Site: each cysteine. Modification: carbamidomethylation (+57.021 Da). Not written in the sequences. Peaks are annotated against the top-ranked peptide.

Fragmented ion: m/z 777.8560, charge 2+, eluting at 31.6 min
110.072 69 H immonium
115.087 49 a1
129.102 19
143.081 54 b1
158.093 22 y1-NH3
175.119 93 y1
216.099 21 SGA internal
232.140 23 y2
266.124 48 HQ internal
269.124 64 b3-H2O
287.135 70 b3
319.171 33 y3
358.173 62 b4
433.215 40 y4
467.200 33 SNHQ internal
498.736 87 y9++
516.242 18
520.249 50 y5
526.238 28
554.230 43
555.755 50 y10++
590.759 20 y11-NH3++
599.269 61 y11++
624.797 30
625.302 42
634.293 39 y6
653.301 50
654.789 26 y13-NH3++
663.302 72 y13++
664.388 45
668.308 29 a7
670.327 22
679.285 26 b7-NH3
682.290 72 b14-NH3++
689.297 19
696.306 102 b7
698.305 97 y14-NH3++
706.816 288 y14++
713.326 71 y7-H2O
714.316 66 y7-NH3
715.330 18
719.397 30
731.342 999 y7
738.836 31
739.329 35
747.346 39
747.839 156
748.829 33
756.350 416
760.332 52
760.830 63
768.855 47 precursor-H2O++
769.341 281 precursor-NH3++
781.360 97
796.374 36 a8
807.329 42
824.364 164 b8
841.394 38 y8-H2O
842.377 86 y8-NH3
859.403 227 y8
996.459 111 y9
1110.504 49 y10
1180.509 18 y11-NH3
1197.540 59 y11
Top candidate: (carb)-VSGASNHQPNSNSGR [0.99]
Modifications: carbamylation on the N-terminus; Molecular formula: C59H95N25O25; Error: +2.8 ppm; Explained intensity: 75%; Bonds covered: 14 of 14; Protein: Isoleucine--tRNA ligase, mitochondrial (IARS2, Q9NSE4); Location: 45-59; Neutral mass: 1553.697 Da; Order taken from the database: none

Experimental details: The specimen is from Homo sapiens. Sample conditions: material: cell line; strain: SNU119. For these spectra the fragmentation method was HCD.